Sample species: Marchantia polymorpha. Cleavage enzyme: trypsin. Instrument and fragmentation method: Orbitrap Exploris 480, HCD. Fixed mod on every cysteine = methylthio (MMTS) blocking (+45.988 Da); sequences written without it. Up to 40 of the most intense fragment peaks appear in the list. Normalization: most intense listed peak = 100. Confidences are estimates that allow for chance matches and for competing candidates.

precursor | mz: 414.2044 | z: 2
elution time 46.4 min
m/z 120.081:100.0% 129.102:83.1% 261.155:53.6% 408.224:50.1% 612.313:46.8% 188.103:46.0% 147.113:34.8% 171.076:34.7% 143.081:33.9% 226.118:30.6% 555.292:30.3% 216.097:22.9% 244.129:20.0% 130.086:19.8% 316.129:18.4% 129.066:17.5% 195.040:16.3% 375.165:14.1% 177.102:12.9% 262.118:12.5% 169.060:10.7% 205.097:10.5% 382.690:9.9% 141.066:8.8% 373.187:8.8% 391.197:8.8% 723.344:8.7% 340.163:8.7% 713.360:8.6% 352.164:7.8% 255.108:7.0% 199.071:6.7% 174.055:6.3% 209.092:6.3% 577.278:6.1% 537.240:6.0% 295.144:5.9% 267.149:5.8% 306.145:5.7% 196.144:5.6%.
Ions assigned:
imm(F) 120.08
y1-H2O 129.10
y1-NH3 130.09
y1 147.11
internal-GF-CO 177.10
a2 188.10
b2-NH3 199.07
internal-GF 205.10
b2 216.10
y2-NH3 244.13
b3-H2O 255.11
y2 261.16
internal-FN 262.12
internal-FF-CO 267.15
internal-FF 295.14
internal-TGF 306.15
internal-GFF 352.16
y3-NH3 391.20
y3 408.22
y4 555.29
y5 612.31
y6 713.36
Proposed peptide: NTGFFNK
Probability correct: 99%
Also possible: nothing close
Chemical formula: C38H54N10O11
Error: -3.7 ppm
Backbone bonds with an ion: 6 of 6
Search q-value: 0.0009
Protein's organism: Marchantia polymorpha
Neutral mass: 826.394 Da
Stretches of unproven order: none